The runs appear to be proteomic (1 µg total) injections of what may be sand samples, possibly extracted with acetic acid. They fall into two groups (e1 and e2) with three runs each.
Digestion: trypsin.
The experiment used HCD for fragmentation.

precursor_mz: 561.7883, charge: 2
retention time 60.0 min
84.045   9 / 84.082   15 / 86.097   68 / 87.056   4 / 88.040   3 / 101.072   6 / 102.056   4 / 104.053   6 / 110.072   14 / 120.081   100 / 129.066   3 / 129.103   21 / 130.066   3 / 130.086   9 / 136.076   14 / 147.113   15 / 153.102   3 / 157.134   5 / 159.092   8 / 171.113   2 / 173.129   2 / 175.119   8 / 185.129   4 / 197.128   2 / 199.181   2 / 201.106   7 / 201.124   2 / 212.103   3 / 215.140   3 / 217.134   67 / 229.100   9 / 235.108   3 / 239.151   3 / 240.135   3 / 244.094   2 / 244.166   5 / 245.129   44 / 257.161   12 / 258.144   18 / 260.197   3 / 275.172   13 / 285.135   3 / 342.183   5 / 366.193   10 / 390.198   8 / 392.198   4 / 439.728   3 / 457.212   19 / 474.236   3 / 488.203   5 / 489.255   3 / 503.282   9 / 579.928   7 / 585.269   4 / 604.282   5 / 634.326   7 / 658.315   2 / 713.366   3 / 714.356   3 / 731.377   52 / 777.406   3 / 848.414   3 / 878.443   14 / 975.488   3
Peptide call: FPFPMLDQK
Assignment confidence: almost certain, 99%
Mods: none | Chemical formula: C54H79N11O13S | Calculated monoisotopic mass: 1121.5580 Da | Precursor error: +3.6 ppm | Matched intensity: 81% | Backbone bonds with an ion: 8 of 8 | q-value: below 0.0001 | Measured neutral mass: 1121.562 Da
Ion assignments: 84.045 is imm Q-NH3, 84.082 is imm K-NH3, 86.097 is imm L/I, 88.040 is imm D, 101.072 is imm Q, 104.053 is imm M, 120.081 is imm F, 129.103 is y1-H2O, 130.086 is y1-NH3, 147.113 is y1, 201.106 is internal-PM-CO, 217.134 is a2, 229.100 is internal-PM, 244.094 is internal-DQ, 245.129 is b2, 257.161 is y2-H2O, 258.144 is y2-NH3, 275.172 is y2, 342.183 is internal-PFP, 366.193 is y6^2+, 390.198 is y3, 392.198 is b3, 439.728 is y7^2+, 457.212 is internal-PMLD, 489.255 is b4, 503.282 is y4, 585.269 is internal-PMLDQ, 634.326 is y5, 713.366 is y6-H2O, 714.356 is y6-NH3, 731.377 is y6, 848.414 is b7, 878.443 is y7, 975.488 is y8